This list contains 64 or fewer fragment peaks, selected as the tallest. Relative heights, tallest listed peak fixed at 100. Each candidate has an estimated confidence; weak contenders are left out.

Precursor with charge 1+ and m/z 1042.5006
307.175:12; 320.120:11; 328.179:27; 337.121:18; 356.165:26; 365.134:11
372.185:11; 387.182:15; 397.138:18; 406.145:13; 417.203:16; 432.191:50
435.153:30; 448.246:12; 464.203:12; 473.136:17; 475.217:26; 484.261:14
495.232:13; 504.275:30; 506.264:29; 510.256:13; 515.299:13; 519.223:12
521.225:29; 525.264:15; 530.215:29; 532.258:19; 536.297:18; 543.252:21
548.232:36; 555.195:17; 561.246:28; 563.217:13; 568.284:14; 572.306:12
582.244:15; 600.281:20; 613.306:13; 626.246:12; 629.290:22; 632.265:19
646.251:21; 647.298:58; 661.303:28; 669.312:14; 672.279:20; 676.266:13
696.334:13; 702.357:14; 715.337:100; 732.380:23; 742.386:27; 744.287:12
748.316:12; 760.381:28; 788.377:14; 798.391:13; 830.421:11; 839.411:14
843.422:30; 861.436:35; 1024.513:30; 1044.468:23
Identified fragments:
715.34	y6
647.30	b6
861.44	b8
1024.51	precursor-18
504.28	a5
843.42	b8-18
435.15	int(DFGD)
760.38	b7
328.18	b3
742.39	b7-18
732.38	a7
629.29	b6-18
532.26	b5
387.18	int(GDLT)
568.28	y5
320.12	int(DFG)
ID: VLDFGDLTY, 0.99
Chemical formula: C49H71N9O16
Theoretical neutral mass: 1041.5019 Da
Error: -8.2 ppm
Matched intensity: 37%
Cleavages seen: 6 of 8
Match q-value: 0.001
Neutral mass: 1041.493 Da
Stretches of unproven order: V1-D3

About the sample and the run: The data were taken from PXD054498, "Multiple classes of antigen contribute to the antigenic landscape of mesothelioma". Taxonomy: Homo sapiens. Conditions of this sample: material: pleural effusion cells; clinical group: epithelioid malignant pleural mesothelioma; extract: HLA class I peptides (W6/32 immunoprecipitation). Undigested sample; no protease applied. Analysis was carried out on Bruker Daltonics timsTOF series.